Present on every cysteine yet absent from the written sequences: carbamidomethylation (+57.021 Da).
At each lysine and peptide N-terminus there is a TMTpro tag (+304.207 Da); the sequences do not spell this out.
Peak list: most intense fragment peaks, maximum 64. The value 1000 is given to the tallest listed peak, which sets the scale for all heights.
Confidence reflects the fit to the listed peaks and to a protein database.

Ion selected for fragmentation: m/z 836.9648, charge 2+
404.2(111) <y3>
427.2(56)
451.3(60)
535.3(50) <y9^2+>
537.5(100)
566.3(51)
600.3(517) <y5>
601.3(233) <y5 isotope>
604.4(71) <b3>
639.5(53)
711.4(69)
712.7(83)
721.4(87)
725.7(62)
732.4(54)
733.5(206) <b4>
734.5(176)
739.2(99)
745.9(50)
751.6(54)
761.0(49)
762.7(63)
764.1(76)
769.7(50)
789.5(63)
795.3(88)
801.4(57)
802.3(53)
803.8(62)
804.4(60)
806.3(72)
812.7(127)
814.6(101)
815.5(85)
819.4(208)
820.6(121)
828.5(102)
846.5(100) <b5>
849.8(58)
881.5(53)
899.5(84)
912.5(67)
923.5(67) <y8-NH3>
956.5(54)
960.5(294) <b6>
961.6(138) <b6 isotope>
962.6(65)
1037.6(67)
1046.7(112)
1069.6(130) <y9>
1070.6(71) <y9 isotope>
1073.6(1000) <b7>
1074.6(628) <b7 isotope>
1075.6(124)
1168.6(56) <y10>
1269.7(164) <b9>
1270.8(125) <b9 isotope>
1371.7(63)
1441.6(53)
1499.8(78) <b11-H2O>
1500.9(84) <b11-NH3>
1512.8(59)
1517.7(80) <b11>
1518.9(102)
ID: AEVEINIPVTFH
Probability correct: 0.99
Elemental formula: C71[13C]7H122N16[15N]2O22; Calculated monoisotopic mass: 1671.9157 Da; Precursor mass error: -0.4 ppm; Share of listed intensity explained: 55%; Bonds covered: 8 of 11; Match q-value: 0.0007; Organism: Homo sapiens; Order not fixed by the main ion series: A1-E2, P8-V9, T10-F11

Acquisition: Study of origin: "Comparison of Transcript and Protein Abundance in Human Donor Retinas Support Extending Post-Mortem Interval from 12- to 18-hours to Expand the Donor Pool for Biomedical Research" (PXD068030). Species of origin: Homo sapiens. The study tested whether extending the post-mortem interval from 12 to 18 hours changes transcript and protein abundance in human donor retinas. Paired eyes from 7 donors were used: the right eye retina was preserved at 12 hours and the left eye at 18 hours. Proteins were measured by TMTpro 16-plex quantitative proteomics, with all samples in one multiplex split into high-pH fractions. The sample: material: retina (macular punch inferior to fovea); mixed in multiplex: post-mortem interval 12 h and 18 h, 7 donors; fraction: high pH fraction 23% acetonitrile. The digest was prepared with trypsin. The instrument was Orbitrap Eclipse, and the fragmentation method was CID. Fragment tolerance: 0.5 m/z.